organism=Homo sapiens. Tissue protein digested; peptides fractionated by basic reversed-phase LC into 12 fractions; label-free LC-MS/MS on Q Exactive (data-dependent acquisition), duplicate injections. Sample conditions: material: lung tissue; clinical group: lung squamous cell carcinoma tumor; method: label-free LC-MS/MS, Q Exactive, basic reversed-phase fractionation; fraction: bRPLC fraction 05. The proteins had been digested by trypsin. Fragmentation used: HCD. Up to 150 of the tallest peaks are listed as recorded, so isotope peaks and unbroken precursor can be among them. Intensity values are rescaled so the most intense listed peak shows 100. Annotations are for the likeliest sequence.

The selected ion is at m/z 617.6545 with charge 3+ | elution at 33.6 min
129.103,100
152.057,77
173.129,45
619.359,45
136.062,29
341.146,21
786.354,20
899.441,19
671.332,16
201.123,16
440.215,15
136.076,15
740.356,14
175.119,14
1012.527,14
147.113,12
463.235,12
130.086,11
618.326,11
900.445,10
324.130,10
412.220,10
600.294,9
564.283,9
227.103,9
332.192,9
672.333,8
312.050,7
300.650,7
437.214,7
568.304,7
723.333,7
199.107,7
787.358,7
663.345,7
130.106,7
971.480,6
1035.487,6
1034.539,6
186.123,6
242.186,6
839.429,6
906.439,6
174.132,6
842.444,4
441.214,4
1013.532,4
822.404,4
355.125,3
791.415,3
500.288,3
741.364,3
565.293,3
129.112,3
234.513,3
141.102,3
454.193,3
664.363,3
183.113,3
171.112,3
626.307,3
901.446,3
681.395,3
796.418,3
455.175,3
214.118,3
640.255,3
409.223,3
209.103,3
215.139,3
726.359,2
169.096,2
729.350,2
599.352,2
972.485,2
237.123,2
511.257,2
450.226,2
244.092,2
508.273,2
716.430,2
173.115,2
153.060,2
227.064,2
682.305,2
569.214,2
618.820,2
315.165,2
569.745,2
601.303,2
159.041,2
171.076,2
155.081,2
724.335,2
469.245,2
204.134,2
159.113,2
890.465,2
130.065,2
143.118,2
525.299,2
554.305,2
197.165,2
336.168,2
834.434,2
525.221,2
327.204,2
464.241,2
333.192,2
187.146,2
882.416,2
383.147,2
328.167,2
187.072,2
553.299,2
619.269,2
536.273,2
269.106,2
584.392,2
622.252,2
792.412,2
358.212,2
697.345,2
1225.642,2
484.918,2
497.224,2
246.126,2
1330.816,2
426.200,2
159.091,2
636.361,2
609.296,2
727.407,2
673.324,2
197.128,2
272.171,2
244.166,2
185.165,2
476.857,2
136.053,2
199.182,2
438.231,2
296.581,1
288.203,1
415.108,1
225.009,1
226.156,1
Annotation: [(129.103, "y1-H2O"), (130.086, "y1-NH3"), (147.113, "y1"), (159.041, "b1"), (201.123, "y2-NH3"), (300.650, "y5++"), (315.165, "y3-NH3"), (324.130, "internal DAH"), (327.204, "internal NVL"), (332.192, "y3"), (333.192, "y3 iso1"), (336.168, "y6++"), (341.146, "internal PEN"), (383.147, "internal HMN"), (437.214, "internal LDAH"), (440.215, "internal PENV"), (441.214, "internal PENV iso1"), (450.226, "y8++"), (463.235, "y4"), (464.241, "y4 iso1"), (553.299, "internal PENVL"), (600.294, "y5"), (609.296, "b5-NH3"), (626.307, "b5"), (671.332, "y6"), (672.333, "y6 iso1"), (723.333, "b6-NH3"), (724.335, "b6-NH3 iso1"), (726.359, "y13++"), (740.356, "b6"), (741.364, "b6 iso1"), (786.354, "y7"), (787.358, "y7 iso1"), (822.404, "b7-NH3"), (839.429, "b7"), (882.416, "y8-NH3"), (899.441, "y8"), (900.445, "y8 iso1"), (901.446, "y8 iso2"), (1012.527, "y9"), (1013.532, "y9 iso1"), (1225.642, "y11")]
ID: [Carbamyl]-DLKPENVLLDAHMNAK
Estimated probability: 0.99
Mods: carbamylation on the N-terminus
Bond coverage: 12 of 15
Observed mass: 1849.942 Da